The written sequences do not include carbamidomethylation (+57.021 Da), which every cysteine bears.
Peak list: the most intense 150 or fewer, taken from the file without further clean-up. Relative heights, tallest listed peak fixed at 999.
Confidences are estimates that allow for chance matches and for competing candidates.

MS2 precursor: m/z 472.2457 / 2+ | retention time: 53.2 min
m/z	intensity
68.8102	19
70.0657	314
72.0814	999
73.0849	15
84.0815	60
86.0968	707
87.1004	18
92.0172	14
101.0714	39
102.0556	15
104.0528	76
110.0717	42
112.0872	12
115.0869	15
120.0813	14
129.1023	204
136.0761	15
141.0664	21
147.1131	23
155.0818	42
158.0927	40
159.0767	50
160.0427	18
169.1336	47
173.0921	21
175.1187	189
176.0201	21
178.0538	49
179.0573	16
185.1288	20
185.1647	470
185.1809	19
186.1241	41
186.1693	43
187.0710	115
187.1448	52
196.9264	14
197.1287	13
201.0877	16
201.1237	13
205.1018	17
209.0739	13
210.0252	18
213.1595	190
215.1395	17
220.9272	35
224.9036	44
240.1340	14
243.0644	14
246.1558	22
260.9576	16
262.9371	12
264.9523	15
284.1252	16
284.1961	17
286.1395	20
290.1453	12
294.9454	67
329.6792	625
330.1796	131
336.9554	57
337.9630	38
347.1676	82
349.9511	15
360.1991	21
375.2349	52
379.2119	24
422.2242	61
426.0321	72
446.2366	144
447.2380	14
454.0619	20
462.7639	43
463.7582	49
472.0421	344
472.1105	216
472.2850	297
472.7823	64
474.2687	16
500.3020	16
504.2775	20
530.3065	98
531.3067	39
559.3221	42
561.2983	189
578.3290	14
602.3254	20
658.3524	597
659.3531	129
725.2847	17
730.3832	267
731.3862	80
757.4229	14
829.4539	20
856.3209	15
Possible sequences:
1) ADVPGESLR, 0.99
Modifications: none; Calculated mass: 942.4771 Da; Mass error: -0.2 ppm; Intensity explained: 52%; Backbone bonds with an ion: 6 of 8; Taxon: Pseudomonas aeruginosa; Precursor neutral mass: 942.477 Da
Peak identities:
70.0657 immonium P
72.0814 immonium V
73.0849 immonium V M+1
86.0968 immonium L/I
87.1004 immonium L/I M+1
102.0556 immonium E
112.0872 immonium R-NH3
155.0818 int(PG)
158.0927 y1-NH3
159.0767 a2
169.1336 int(VP-CO)
175.1187 y1
187.0710 b2
197.1287 int(VP)
201.1237 int(SL)
284.1252 int(PGE)
286.1395 b3
329.6792 y6^2
330.1796 y6^2 M+1
375.2349 y3
379.2119 y7^2
504.2775 y4
561.2983 y5
658.3524 y6
659.3531 y6 M+1
757.4229 y7

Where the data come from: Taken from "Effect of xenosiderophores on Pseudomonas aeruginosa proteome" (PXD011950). Organism(s): Pseudomonas aeruginosa PAO1. Sample conditions: strain: PAO1; material: cell lysate; medium: iron-starvation medium. Digest: trypsin. The instrument in this experiment was Q Exactive.